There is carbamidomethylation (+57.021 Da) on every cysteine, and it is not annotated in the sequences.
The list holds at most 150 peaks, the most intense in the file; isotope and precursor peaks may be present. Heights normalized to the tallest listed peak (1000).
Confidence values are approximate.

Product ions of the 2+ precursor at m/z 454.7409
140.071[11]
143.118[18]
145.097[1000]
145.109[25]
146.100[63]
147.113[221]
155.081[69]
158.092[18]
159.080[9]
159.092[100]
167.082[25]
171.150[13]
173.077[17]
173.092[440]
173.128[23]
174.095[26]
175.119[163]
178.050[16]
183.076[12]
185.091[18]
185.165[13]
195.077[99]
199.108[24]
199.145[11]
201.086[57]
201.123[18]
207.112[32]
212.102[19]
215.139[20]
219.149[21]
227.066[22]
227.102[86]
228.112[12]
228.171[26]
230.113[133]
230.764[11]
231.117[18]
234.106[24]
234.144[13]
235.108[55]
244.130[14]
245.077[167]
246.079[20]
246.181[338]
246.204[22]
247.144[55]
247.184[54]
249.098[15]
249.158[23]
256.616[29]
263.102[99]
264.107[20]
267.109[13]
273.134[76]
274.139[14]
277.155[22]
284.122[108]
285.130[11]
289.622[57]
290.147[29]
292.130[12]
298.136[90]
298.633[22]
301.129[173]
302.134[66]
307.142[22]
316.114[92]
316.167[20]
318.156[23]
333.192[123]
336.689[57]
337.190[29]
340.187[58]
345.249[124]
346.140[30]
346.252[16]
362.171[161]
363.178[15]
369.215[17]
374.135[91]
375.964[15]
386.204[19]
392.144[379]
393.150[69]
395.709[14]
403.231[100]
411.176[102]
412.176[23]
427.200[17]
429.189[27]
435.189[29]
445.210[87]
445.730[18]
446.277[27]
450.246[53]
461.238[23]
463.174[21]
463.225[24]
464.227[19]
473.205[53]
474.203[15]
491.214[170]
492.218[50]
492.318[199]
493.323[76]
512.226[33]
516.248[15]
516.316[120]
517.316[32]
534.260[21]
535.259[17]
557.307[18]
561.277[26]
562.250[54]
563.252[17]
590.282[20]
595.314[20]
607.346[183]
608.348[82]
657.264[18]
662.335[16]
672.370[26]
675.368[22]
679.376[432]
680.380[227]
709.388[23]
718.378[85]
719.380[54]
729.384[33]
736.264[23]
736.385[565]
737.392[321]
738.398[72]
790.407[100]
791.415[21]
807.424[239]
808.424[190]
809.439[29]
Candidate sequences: {"TAEDFVVK": "99%"}
Modified residues: none
Chemical formula: C41H65N9O14
Share of listed intensity explained: 60%
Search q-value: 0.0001
Protein's organism: Bdellovibrio bacteriovorus
Order not fixed by the main ion series: none
Peak annotations: y1 147.113 | y2 246.181 | y3 345.249 | y4 492.318 | y5 607.346 | y6 736.385 | y7 807.424 | b2 173.092 | y2-H2O 228.171 | y6-H2O 718.378 | b2-H2O 155.081 | b3-H2O 284.122 | a2 145.097 | parent-H2O²⁺ 445.730 | internal VV-CO 171.150 | internal AE-H2O 183.076 | internal VV 199.145 | internal AE 201.086 | internal FV-CO 219.149 | internal ED-H2O 227.066 | internal DF-CO 235.108 | internal ED 245.077 | internal FV 247.144 | internal DF 263.102 | internal AED 316.114 | internal DFV 362.171 | internal EDF-H2O 374.135 | internal EDF 392.144 | internal DFVV 461.238 | internal EDFV 491.214 | a2 13C 146.100 | b2 13C 174.095 | internal ED 13C 246.079 | y2 13C 247.184 | internal DF 13C 264.107 | y3 13C 346.252 | internal EDF 13C 393.150 | internal EDFV 13C 492.218 | y4 13C 493.323 | y5 13C 608.348 | y6-H2O 13C 719.380 | y6 13C 737.392 | y6 13C2 738.398 | y7 13C 808.424

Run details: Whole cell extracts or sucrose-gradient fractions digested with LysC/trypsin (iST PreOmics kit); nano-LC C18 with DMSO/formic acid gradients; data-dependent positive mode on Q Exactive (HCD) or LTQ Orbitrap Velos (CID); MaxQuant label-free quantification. Conditions of this sample: organism: Bdellovibrio bacteriovorus; material: cells; extract: whole cell extract; method: Q Exactive, HCD, 120 min gradient. Enzymatic digestion was performed using trypsin. The peptide ions were fragmented by HCD.